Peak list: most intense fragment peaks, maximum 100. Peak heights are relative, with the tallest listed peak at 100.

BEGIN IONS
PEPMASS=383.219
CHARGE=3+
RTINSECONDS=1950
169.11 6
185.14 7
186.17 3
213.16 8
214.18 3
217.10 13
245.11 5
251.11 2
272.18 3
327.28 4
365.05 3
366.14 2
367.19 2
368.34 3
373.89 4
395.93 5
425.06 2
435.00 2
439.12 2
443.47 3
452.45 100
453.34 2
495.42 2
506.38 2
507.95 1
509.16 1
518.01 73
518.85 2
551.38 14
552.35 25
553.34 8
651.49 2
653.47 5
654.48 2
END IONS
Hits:
#1 IMIHGPNLPR [near certain]
Calculated monoisotopic mass: 1146.6332 Da | Intensity explained: 77% | Bonds covered: 6 of 9 | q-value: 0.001 | Measured neutral mass: 1146.635 Da | Order not fixed by the main ion series: P6-L8, P9-R10
Labelled peaks: a(2) (217.10), b(2) (245.11), y(2) (272.18), y(6)++ (327.28), y(3)-NH3 (368.34), y(7)++ (395.93), y(8)++ (452.45), y(9)++ (518.01), b(5) (552.35), b(5) isotope (553.34), y(6) (653.47), y(6) isotope (654.48)

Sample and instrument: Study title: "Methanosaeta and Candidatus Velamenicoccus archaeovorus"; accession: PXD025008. Conditions of this sample: run type: fraction series; organism: Methanosaeta and Candidatus Velamenicoccus archaeovorus (enrichment culture); material: cells; medium: methanogenic medium with limonene as carbon source; fraction: gel slice 10. Proteins were cut into peptides with trypsin. MS2 spectra: CID, acquired on LTQ Orbitrap Velos. Fragments were measured at unit resolution, so match them within 0.5 m/z.